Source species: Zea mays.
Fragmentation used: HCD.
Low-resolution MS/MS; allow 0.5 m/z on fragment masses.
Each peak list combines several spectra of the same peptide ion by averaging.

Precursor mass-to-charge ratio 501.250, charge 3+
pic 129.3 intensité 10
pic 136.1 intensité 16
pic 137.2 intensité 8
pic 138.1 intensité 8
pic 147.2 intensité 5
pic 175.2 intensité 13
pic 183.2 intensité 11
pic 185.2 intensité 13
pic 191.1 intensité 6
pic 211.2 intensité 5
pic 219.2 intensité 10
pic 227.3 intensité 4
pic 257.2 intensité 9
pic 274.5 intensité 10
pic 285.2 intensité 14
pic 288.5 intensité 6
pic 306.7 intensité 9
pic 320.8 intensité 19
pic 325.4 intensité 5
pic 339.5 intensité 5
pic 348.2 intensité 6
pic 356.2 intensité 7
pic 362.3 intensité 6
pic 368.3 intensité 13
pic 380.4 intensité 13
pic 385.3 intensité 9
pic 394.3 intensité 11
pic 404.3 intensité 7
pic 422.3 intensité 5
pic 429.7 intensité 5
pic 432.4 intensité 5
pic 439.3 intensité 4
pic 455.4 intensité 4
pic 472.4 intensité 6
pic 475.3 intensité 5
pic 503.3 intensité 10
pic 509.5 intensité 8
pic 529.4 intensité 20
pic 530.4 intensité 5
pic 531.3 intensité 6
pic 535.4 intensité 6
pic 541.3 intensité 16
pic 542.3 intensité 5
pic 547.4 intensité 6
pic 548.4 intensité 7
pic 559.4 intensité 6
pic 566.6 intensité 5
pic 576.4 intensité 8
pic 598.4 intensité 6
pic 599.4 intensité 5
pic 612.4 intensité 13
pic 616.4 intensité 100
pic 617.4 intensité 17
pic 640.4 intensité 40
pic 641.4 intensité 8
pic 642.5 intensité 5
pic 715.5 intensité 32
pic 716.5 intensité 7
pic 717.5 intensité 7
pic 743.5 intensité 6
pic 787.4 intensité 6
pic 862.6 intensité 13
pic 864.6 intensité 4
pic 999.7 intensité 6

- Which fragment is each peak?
  y1	175.2
y4	472.4
y5	529.4
y6	616.4
y7	715.5
y8	862.6
y9	999.7
b2	219.2
b3	356.2
b4	503.3
b5	640.4
b5^2	320.8
b6	787.4
b6^2	394.3
b10^2	559.4
y3-NH3	368.3
y4-NH3	455.4
y6-H2O	598.4
a2	191.1
a4	475.3
a5	612.4
y3 or b6-H2O^2	385.3
y5 iso1	530.4
y6 iso1	617.4
b5 iso1	641.4
y7 iso1	716.5

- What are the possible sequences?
  M[Oxidation]AHFHFVSGSPLR
Confidence: very high, 99%

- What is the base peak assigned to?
  The peak at m/z 616.4 is the ion y6, which here means the last 6 residues (SGSPLR), charge 1+.

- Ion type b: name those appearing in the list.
  b2, b3, b4, b5, b6 and b10.

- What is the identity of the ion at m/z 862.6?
  mz=862.6; ion=y8; description=the last 8 residues (FVSGSPLR), charge 1+

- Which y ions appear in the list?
  y1, y4, y5, y6, y7, y8 and y9.